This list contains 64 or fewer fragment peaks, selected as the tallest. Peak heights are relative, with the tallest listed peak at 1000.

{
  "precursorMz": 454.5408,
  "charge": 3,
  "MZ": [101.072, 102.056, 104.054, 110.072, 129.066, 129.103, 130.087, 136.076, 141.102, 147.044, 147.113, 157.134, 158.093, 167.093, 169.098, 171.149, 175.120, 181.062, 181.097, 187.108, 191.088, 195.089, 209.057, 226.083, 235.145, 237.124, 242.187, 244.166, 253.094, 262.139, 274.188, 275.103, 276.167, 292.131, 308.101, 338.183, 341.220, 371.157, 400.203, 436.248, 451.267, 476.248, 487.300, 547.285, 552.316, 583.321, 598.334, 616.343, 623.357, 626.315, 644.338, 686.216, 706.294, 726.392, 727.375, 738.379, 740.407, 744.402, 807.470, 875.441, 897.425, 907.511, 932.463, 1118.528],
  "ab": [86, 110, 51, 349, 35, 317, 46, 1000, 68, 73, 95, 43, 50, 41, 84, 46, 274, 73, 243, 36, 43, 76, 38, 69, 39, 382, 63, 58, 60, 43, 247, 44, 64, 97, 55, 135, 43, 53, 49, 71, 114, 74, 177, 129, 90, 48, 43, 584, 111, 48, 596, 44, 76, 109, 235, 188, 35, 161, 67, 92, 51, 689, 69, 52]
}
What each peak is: 175.12 = y1+ +R; 338.18 = y2+ +Y; 451.27 = y3+ +L; 552.32 = y4+ +T; 623.36 = y5+ +A; 738.38 = y6+ +D; 875.44 = y7+ +H; 932.46 = y8+ +G; 1118.53 = y10+ +GE; 158.09 = y1-NH3+; 226.08 = b2-H2O+; 102.06 = a1+; 110.07 = Imm-H; 136.08 = Imm-Y
Proposed peptide: ENGEGHDATLYR
Reliability: 0.99
Modified residues: none
Calculated monoisotopic mass: 1360.6008 Da
Precursor mass error: -0.1 ppm
Protein match: Xaa-Pro aminopeptidase (pepPI, A0ABY3Z1R9)
Location: 116-127
Taxon: Streptomyces rimosus
Measured neutral mass: 1360.601 Da

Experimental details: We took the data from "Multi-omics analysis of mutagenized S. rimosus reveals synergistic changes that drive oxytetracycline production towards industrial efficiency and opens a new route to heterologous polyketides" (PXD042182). The material is from Streptomyces rimosus subsp. rimosus. Conditions of this sample: material: cells. enzyme=trypsin. Mass spectrometer: Q Exactive HF. Peaks come from MaxQuant's processed lists, in which most multiply charged fragments are given as 1+.